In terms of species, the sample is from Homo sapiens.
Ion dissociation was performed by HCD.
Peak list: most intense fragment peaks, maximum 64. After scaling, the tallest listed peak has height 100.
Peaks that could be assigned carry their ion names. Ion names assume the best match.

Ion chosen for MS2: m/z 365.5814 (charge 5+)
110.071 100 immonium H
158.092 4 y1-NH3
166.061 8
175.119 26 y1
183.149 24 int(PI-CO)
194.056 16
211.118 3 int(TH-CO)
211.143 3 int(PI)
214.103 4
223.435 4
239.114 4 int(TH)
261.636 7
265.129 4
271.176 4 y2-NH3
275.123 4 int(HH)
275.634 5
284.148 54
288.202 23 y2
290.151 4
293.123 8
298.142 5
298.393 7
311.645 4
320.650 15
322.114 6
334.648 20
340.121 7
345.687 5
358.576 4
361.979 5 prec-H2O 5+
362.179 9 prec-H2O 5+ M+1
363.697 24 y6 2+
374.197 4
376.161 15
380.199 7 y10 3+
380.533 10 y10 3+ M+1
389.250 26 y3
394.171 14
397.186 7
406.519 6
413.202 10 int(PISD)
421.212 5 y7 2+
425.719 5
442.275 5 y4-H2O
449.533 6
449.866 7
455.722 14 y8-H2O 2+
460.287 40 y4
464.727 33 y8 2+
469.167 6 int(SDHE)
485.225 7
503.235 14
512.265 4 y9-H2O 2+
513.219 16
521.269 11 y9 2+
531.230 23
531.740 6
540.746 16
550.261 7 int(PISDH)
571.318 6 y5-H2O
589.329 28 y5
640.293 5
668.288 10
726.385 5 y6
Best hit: (ac)-HMTHHPISDHEATLR
Conf.: 90%
Theoretical neutral mass: 1822.8533 Da
Intensity explained: 56%
Backbone bonds with an ion: 10 of 14